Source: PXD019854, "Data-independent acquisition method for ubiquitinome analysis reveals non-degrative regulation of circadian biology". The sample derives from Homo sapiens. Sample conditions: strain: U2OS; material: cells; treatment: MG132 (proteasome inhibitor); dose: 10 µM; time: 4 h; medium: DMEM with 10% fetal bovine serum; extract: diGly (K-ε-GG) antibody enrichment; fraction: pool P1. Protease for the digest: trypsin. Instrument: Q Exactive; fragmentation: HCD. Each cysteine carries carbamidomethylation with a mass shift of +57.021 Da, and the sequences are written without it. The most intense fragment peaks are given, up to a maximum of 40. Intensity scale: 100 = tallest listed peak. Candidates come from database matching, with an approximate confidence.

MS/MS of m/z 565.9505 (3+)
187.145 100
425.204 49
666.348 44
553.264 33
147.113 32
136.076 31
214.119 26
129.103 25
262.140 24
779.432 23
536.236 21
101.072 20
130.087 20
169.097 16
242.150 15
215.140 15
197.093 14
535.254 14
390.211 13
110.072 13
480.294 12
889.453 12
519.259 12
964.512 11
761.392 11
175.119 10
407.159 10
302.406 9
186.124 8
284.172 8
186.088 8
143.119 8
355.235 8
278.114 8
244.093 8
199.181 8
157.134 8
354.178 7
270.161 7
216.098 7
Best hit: VNEK(+114.04)M(+15.99)GQIIQYDK (confidence 0.99)
Formula: C72H118N20O25S
Mass error: -0.1 ppm
Protein match: Probable E3 ubiquitin-protein ligase HERC4 (HERC4, Q5GLZ8)
Taxon: Homo sapiens
Neutral mass: 1694.830 Da
Residues whose order the peaks leave open: V1-N2, E3-M5, G6-Q7
Annotated peaks: 101.07 -> imm. Q, 129.10 -> y1-H2O, 130.09 -> y1-NH3, 136.08 -> imm. Y, 147.11 -> y1, 186.09 -> internal GQ, 186.12 -> a2, 197.09 -> b2-NH3, 214.12 -> b2, 216.10 -> internal NE-CO, 242.15 -> internal QI, 244.09 -> internal NE, 262.14 -> y2, 355.24 -> internal QII, 407.16 -> internal QYD, 425.20 -> y3, 535.25 -> y4-H2O, 536.24 -> y4-NH3, 553.26 -> y4, 666.35 -> y5, 779.43 -> y6, 964.51 -> y8